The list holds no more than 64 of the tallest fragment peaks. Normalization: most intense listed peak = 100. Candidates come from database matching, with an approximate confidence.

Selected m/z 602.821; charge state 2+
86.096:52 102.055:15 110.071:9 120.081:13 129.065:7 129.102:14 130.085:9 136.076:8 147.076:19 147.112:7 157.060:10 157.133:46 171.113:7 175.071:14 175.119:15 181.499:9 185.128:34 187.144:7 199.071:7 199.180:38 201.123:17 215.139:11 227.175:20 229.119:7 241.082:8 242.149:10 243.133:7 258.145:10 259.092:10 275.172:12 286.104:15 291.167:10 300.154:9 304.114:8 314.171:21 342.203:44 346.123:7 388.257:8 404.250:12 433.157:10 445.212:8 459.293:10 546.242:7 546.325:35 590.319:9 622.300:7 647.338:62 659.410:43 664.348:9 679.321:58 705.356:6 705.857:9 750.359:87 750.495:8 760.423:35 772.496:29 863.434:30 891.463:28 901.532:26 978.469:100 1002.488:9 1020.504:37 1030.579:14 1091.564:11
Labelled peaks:
* 175.119 = y1
* 622.300 = y5
* 679.321 = y6
* 750.359 = y7
* 863.434 = y8
* 978.469 = y9
* 1091.564 = y10
* 227.175 = b2
* 342.203 = b3
* 199.180 = a2
* 242.149 = internal-IAG
* 300.154 = internal-DIA
* 86.096 = imm(L/I)
Peptide: LLDIAGC[Carbamidomethyl]SISR (confidence 99%)
Modified residues: carbamidomethylation on C7; Molecular formula: C50H89N15O17S; Share of listed intensity explained: 38%; Cleavages seen: 7 of 10; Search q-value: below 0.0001; Source protein: Adapter-related protein (TGME49_244290, S8F423)

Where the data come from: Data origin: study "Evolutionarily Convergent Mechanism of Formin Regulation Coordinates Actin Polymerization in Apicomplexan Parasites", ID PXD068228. Source species: Toxoplasma gondii ME49. Experimental condition: strain: ME49; extract: in-gel tryptic digest. Proteolysis was carried out with trypsin. Source instrument: Orbitrap Eclipse.